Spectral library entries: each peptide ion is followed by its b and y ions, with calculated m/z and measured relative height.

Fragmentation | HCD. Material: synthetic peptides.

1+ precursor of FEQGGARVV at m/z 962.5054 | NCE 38
217.155 22 y(2)+
277.118 74 b(2)+
373.256 21 y(3)+
405.177 33 b(3)+
462.198 21 b(4)+
501.314 20 y(5)+
519.220 19 b(5)+
558.336 21 y(6)+
590.257 18 b(6)+
686.394 100 y(7)+
746.358 83 b(7)+
815.437 19 y(8)+

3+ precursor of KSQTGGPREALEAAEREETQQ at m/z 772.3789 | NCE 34
147.076 40 y(1)+
216.134 9 b(2)+
275.135 3 y(2)+
344.193 3 b(3)+
376.183 2 y(3)+
406.722 3 b(8)++
471.244 3 b(9)++
506.762 5 b(10)++
531.247 2 y(9)++
563.304 6 b(11)++
627.826 9 b(12)++
663.344 5 b(13)++
698.863 3 b(14)++
763.384 6 b(15)++
790.369 10 y(6)+
841.434 5 b(16)++
878.927 6 y(15)++
905.956 4 b(17)++
907.437 8 y(16)++
919.412 7 y(7)+
935.948 32 y(17)++
970.477 10 b(18)++
986.472 38 y(18)++
990.449 12 y(8)+
1012.517 13 b(10)+
1021.001 18 b(19)++
1050.501 31 y(19)++
1061.486 16 y(9)+
1085.030 27 b(20)++
1094.017 100 y(20)++
1190.528 8 y(10)+
1303.612 4 y(11)+
1374.650 3 y(12)+

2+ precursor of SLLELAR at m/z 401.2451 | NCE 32
175.119 17 y(1)+
201.123 25 b(2)+
246.156 6 y(2)+
301.187 1 y(5)++
314.207 2 b(3)+
359.240 29 y(3)+
488.283 51 y(4)+
601.367 100 y(5)+
714.451 2 y(6)+

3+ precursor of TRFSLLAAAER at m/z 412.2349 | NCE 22
175.119 5 y(1)+
188.103 1 y(3)++
223.622 8 y(4)++
259.140 12 y(5)++
303.174 3 b(5)++
304.162 7 y(2)+
315.682 7 y(6)++
359.716 8 b(6)++
375.199 42 y(3)+
395.235 6 b(7)++
430.753 2 b(8)++
446.236 68 y(4)+
492.257 10 b(4)+
517.273 100 y(5)+
605.341 87 b(5)+
630.357 11 y(6)+
718.425 39 b(6)+
789.462 13 b(7)+
860.499 1 b(8)+

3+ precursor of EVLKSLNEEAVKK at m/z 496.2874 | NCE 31
147.113 100 y(1)+
223.160 10 y(4)++
229.118 35 b(2)+
275.208 63 y(2)+
342.202 5 b(3)+
352.203 13 y(6)++
374.276 27 y(3)+
409.224 13 y(7)++
445.313 68 y(4)+
509.282 17 y(9)++
557.329 7 b(5)+
573.330 58 y(10)++
574.356 50 y(5)+
629.872 85 y(11)++
670.413 23 b(6)+
670.875 12 b(12)++
679.406 12 y(12)++
703.398 41 y(6)+
784.456 7 b(7)+
817.441 21 y(7)+
913.499 6 b(8)+
1017.557 26 y(9)+